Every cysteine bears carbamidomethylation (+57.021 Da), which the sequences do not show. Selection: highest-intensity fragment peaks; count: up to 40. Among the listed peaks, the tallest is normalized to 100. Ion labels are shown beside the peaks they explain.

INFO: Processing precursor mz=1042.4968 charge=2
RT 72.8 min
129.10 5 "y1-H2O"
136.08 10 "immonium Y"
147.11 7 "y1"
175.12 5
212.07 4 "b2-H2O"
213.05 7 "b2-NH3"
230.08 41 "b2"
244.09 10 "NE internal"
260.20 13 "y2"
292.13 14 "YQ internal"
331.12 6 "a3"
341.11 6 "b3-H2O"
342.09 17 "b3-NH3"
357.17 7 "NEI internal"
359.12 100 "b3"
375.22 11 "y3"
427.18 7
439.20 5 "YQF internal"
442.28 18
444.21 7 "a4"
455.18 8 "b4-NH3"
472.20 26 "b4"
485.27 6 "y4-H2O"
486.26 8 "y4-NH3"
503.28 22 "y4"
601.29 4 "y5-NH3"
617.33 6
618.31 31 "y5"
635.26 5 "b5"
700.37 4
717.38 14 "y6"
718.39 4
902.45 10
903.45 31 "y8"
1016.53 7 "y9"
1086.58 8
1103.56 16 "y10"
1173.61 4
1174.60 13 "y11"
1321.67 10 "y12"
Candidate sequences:
1. DNEIYQFASIGEVN[Deamidated]QDLK, 99%
Modified residues: deamidation on N14
Chemical formula: C91H138N22O34
Precursor neutral mass: 2082.979 Da
Order taken from the database: D1-N2, G11-E12

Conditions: The digesting enzyme was trypsin. Instrument: Q Exactive HF; fragmentation: HCD.